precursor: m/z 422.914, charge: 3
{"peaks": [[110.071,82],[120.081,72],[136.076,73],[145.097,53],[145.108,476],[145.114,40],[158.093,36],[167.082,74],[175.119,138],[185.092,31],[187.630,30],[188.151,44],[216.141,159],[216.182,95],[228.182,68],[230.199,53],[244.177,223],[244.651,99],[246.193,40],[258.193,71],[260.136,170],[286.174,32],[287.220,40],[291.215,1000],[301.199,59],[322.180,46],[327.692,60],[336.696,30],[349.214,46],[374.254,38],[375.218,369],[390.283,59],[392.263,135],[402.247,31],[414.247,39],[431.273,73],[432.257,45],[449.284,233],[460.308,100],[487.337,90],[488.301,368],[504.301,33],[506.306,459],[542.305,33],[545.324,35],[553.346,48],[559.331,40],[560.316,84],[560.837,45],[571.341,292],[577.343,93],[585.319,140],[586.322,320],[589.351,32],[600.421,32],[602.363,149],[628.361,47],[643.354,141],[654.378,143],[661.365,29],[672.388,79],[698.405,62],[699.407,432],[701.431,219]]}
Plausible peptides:
* [+144.1021]-VMLTTAGGTK[+144.1021], firm
PTMs: an iTRAQ 4-plex tag on the N-terminus and an iTRAQ 4-plex tag on K10
Formula: C49[13C]6H99N13[15N]2O16S
Intensity explained: 57%
Bond coverage: 9 of 9
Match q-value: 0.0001
Source protein: Unconventional myosin-VI (Myo6, Q64331)
Matched peaks:
* 145.108 = whole tag
* 187.630 = y2-H2O++
* 216.141 = y3-H2O++
* 216.182 = a1
* 244.177 = b1
* 244.651 = y4-H2O++
* 291.215 = y1
* 374.254 = y2-H2O
* 375.218 = b2
* 392.263 = y2
* 431.273 = y3-H2O
* 432.257 = y3-NH3
* 449.284 = y3
* 460.308 = a3
* 488.301 = b3
* 506.306 = y4
* 559.331 = y5-H2O
* 560.316 = y5-NH3
* 571.341 = b4-H2O
* 577.343 = y5
* 589.351 = b4
* 661.365 = y6-NH3
* 672.388 = b5-H2O

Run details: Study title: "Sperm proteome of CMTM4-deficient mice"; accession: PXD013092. Taxon: Mus musculus. The sample: material: sperm; itraq mix: Cmtm4 knockout and wild type. Enzyme used for proteolysis: trypsin. The mass spectrometer was Q Exactive.